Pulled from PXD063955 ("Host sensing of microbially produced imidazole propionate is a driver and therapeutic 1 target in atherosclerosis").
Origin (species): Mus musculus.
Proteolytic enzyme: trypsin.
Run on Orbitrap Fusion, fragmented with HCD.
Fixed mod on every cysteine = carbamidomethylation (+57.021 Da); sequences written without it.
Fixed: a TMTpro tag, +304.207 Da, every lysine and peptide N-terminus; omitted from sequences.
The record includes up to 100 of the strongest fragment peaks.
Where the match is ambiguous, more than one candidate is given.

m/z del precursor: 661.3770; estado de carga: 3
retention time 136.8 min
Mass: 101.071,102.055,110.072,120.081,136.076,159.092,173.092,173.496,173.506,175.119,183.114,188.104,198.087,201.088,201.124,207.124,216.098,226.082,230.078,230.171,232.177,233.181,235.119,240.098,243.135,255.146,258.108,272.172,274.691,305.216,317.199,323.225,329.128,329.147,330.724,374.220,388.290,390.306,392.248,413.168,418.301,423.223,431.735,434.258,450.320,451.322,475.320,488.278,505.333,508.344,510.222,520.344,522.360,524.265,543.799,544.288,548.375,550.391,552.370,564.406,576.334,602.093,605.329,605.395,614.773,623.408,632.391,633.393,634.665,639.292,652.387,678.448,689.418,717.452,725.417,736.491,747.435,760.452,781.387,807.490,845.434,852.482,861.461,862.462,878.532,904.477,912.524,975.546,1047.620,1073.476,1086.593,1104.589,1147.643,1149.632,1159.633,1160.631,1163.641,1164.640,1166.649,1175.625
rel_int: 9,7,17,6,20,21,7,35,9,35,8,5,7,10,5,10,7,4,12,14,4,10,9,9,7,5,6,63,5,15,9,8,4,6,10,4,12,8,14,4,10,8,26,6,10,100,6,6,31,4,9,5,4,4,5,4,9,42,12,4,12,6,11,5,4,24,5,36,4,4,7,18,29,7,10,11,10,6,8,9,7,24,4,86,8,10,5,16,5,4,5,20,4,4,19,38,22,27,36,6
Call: SLQNDLEAEQVK
Match probability: 0.99
Mods: only the fixed ones
Error: +5.8 ppm
Matched intensity: 33%
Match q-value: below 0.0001
Source protein: Utrophin (Utrn, E9Q6R7)
Order taken from the database: none
Fragment assignments: 451.32 y1, 550.39 y2, 678.45 y3, 807.49 y4, 878.53 y5, 392.25 b1, 505.33 b2, 633.39 b3, 747.44 b4, 862.46 b5, 975.55 b6, 1104.59 b7, 1175.63 b8, 845.43 b5-NH3, 605.40 a3, 329.15 AEQ internal, 101.07 Q immonium, 102.06 E immonium, 305.22 tag ion